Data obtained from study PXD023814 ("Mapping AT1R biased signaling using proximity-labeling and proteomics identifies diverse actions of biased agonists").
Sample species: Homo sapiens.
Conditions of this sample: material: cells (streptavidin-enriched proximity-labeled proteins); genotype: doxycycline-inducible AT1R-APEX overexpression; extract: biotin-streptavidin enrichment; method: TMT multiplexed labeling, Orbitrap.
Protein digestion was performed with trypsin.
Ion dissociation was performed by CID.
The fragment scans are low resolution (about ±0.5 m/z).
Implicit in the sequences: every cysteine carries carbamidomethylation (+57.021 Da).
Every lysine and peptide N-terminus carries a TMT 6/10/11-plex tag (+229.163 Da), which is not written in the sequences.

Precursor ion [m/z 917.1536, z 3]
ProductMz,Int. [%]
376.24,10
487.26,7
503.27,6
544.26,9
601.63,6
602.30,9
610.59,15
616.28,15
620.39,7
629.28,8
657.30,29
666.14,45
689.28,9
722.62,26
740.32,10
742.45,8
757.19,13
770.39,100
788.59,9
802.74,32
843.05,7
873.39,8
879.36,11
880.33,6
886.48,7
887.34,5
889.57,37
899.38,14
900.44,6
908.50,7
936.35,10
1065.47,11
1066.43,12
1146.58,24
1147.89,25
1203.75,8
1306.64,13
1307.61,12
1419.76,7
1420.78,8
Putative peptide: NPMPAPVEHQICPAVCVLMK (near certain, 99%)
PTMs: only the fixed ones; Elemental formula: C115[13C]8H203N29[15N]2O31S4; Theoretical neutral mass: 2748.4353 Da; Intensity explained: 67%; From protein: Adenomatous polyposis coli protein (APC, P25054); Protein's organism: Homo sapiens; Measured neutral mass: 2748.439 Da
Assigned peaks: y1 at 376.24, a3 at 544.26, b9++ at 601.63, y3-H2O at 602.30, y3 at 620.39, b10-NH3++ or b10-H2O++ at 657.30, b10++ at 666.14, b11++ at 722.62, b5 at 740.32, y18+++ at 770.39, b12++ or y19+++ at 802.74, y12++ at 843.05, y5 at 879.36, y5 isotope at 880.33, b14++ at 886.48, a7 at 908.50, b7 at 936.35, b8 or b17++ at 1065.47, y8 at 1146.58, y19++ at 1203.75, y9 at 1306.64, y9 isotope at 1307.61, y10 at 1419.76